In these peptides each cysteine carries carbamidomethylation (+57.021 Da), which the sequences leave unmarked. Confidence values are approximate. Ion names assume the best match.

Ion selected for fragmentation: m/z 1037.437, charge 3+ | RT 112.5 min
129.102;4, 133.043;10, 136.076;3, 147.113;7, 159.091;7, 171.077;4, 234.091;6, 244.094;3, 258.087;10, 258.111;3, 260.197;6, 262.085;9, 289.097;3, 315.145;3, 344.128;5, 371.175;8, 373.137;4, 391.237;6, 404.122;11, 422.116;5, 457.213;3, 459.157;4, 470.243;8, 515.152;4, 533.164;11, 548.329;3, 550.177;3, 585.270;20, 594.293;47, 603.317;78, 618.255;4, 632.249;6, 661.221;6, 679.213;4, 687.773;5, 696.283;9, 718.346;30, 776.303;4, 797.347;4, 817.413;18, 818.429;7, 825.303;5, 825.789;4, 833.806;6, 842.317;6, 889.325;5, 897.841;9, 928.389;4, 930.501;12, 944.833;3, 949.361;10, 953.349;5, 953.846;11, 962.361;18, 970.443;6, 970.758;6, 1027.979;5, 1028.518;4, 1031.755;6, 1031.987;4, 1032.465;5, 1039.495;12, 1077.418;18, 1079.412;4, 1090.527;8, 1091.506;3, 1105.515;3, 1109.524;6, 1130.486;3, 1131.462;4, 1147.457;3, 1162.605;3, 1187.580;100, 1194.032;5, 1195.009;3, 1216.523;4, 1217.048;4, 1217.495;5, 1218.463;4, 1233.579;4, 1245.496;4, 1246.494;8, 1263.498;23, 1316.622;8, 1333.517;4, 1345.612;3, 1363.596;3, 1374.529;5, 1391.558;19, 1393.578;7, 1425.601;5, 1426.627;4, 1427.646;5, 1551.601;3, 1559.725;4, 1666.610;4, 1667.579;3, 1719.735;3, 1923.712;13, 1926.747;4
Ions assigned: 147.113 = y1 +K | 260.197 = y2 +I | 391.237 = y3 +M | 603.317 = y5 +PD | 718.346 = y6 +D | 817.413 = y7 +V | 930.501 = y8 +L | 1090.527 = y9 +C | 1187.580 = y10 +P | 594.293 = y10++ | 1316.622 = y11 +E | 1719.735 = y14 +CDQ | 262.085 = b2 +CT | 422.116 = b3 +C | 550.177 = b4 +Q | 679.213 = b5 +E | 949.361 = b7 +NR | 1077.418 = b8 +Q | 1263.498 = b9 +W | 632.249 = b9++ | 1391.558 = b10 +Q | 696.283 = b10++ | 1551.601 = b11 +C | 776.303 = b11++ | 1666.610 = b12 +D | 833.806 = b12++ | 897.841 = b13++ +Q | 1923.712 = b14 +E | 962.361 = b14++ | 1147.457 = b17++ +PCL | 129.102 = y1-H2O | 1427.646 = y12-NH3 | 1245.496 = b9-H2O | 1374.529 = b10-NH3 | 687.773 = b10-NH3++ | 825.303 = b12-NH3++ | 889.325 = b13-NH3++ | 953.349 = b14-H2O++ | 953.846 = b14-NH3++ | 133.043 = a1 | 234.091 = a2 | 1031.755 = prec-NH3+++ | 244.094 = internal EN | 289.097 = internal CQ | 315.145 = internal QW | 344.128 = internal PDM | 371.175 = internal PCL | 373.137 = internal DQE | 404.122 = internal QCD | 457.213 = internal PDMI | 459.157 = internal DPDM | 470.243 = internal PCLV | 533.164 = internal CDQE | 585.270 = internal PCLVD | 159.091 = Imm-W
Leading candidate: CTCQENRQWQCDQEPCLVDPDMIK 99%
Modified residues: only the fixed ones | Chemical formula: C125H196N38O45S5 | Theoretical neutral mass: 3109.2820 Da | Intensity explained: 76% | Protein match: Tubulointerstitial nephritis antigen-like (TINAGL1, Q9GZM7) | Location: 125-148

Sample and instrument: Organism(s): Homo sapiens. The sample: material: prostate tissue, FFPE radical prostatectomy; extract: whole cell protein extract, FASP digest; method: super-SILAC spike-in, SAX fractionation, Q Exactive. Proteins were digested with trypsin. Fragment ions were generated by HCD.